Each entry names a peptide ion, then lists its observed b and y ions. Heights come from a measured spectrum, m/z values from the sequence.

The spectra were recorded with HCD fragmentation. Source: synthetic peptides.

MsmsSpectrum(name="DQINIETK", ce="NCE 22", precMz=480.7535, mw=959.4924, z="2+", mass=[147.113, 244.093, 248.160, 357.177, 377.203, 423.240, 471.220, 490.287, 584.304, 604.330, 713.346, 717.414, 814.394], h=[40, 829, 130, 120, 110, 40, 50, 100, 30, 579, 20, 999, 10], annotation=["y1", "b2", "y2", "b3", "y3", "y7^2+", "b4", "y4", "b5", "y5", "b6", "y6", "b7"])

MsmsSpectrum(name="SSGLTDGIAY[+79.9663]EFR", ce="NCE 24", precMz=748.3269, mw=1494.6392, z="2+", mass=[175.071, 175.119, 232.093, 322.187, 345.177, 446.225, 451.230, 561.251, 576.242, 618.273, 661.295, 694.260, 731.357, 765.297, 878.381, 935.402, 1050.429, 1151.477, 1321.582], h=[40, 200, 250, 80, 210, 160, 90, 190, 190, 60, 210, 260, 240, 929, 180, 509, 629, 999, 70], annotation=["b2", "y1", "b3", "y2", "b4", "b5", "y3", "b6", "y9^2+", "b7", "y11^2+", "y4", "b8", "y5", "y6", "y7", "y8", "y9", "y11"])

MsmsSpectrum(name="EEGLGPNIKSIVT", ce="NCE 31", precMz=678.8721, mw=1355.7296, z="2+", mass=[120.066, 219.134, 259.092, 316.114, 429.198, 436.266, 486.219, 513.267, 547.345, 569.809, 619.343, 660.429, 774.472, 871.525, 928.546, 938.494, 1025.526, 1041.630, 1098.652, 1138.610, 1237.679], h=[874, 968, 500, 999, 234, 172, 94, 156, 343, 109, 94, 78, 47, 515, 780, 94, 375, 62, 219, 624, 140], annotation=["y1", "y2", "b2", "b3", "b4", "y8^2+", "b5", "b10^2+", "y5", "b11^2+", "b12^2+", "y6", "y7", "y8", "y9", "b9", "b10", "y10", "y11", "b11", "b12"])

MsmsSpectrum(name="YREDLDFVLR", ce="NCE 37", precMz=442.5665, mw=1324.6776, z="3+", mass=[175.119, 282.624, 288.203, 320.172, 387.271, 449.214, 534.340, 564.241, 649.367, 677.325, 792.352, 939.421], h=[420, 80, 519, 90, 480, 70, 430, 999, 170, 120, 390, 30], annotation=["y1", "b4^2+", "y2", "b2", "y3", "b3", "y4", "b4", "y5", "b5", "b6", "b7"])

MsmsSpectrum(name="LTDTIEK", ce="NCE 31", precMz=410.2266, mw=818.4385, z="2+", mass=[147.113, 215.139, 276.155, 330.166, 389.239, 431.214, 490.287, 605.314, 706.362], h=[170, 280, 480, 80, 180, 100, 370, 529, 999], annotation=["y1", "b2", "y2", "b3", "y3", "b4", "y4", "y5", "y6"])

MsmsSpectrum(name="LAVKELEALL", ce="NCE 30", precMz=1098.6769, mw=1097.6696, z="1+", mass=[185.128, 245.186, 284.197, 412.292, 541.334, 558.350, 654.419, 783.461, 815.487, 854.498, 914.556, 967.582, 985.593], h=[300, 20, 230, 270, 999, 10, 739, 809, 180, 969, 60, 749, 40], annotation=["b2", "y2", "b3", "b4", "b5", "y5", "b6", "b7", "y7", "b8", "y8", "b9", "y9"])

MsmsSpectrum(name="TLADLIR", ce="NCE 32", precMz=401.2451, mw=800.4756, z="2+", mass=[175.119, 215.139, 288.203, 401.287, 516.314, 587.351, 700.435], h=[190, 160, 30, 440, 180, 999, 80], annotation=["y1", "b2", "y2", "y3", "y4", "y5", "y6"])

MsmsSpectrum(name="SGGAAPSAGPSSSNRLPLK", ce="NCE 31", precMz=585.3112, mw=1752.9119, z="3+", mass=[145.061, 147.113, 202.082, 273.119, 344.156, 357.250, 549.817, 578.328, 613.846, 657.362, 705.889, 741.407, 776.926, 805.436, 827.510, 833.947, 914.542, 1098.627, 1155.648, 1226.685, 1313.717], h=[40, 30, 150, 140, 100, 60, 40, 80, 110, 140, 999, 210, 30, 60, 20, 20, 20, 40, 50, 20, 20], annotation=["b2", "y1", "b3", "b4", "b5", "y3", "y10^2+", "y11^2+", "y12^2+", "y13^2+", "y14^2+", "y15^2+", "y16^2+", "y17^2+", "y7", "y18^2+", "y8", "y10", "y11", "y12", "y13"])